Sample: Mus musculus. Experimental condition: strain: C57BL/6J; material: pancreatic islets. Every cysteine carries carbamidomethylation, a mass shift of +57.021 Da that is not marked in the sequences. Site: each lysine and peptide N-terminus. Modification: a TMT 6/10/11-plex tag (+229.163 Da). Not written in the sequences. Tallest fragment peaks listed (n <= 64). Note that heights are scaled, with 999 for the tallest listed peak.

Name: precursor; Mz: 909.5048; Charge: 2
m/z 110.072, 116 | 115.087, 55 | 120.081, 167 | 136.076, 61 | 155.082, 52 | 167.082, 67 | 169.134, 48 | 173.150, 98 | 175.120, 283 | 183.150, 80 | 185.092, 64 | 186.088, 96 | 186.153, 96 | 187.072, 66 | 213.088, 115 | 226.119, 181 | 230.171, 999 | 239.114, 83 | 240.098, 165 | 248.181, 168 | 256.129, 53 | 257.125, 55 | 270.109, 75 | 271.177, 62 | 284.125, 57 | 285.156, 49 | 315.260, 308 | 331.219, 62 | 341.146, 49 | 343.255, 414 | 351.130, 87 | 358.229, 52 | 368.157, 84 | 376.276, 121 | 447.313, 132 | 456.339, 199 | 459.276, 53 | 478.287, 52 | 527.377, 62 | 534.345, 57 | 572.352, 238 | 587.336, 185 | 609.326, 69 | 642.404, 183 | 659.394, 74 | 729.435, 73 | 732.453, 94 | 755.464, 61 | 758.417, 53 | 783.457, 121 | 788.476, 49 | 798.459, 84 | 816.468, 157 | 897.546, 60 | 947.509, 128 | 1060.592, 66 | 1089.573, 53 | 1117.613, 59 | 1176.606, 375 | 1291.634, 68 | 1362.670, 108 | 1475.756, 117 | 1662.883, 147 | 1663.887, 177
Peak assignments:
y1 +R 175.120
y5 572.352
y7 +GE 758.417
y10 +SML 1089.573
y11 +S 1176.606
y12 +N[+0.9840] 1291.634
y13 +A 1362.670
y14 +L 1475.756
b1 +L 343.255
b2 +L 456.339
b3 +A 527.377
b4 +N[+0.9840] 642.404
b5 +S 729.435
b6 +S 816.468
b7 +M 947.509
b8 +L 1060.592
b9 +G 1117.613
y2-NH3 271.177
b6-H2O 798.459
a1 315.260
a6 788.476
internal GQV 285.156
intact tag 230.171
Candidates:
  LLAN[+0.9840]SSMLGEGQVLR	99%
Mods: deamidation on N4; Chemical formula: C75[13C]4H137N20[15N]O25S; Monoisotopic mass: 1816.9920 Da; Precursor error: +1.7 ppm; Share of listed intensity explained: 53%; Cleavages seen: 11 of 14; Protein: Seizure 6-like protein 2 (Sez6l2, Q4V9Z5); Position in protein: 244-258; Protein's organism: Mus musculus; Observed mass: 1816.995 Da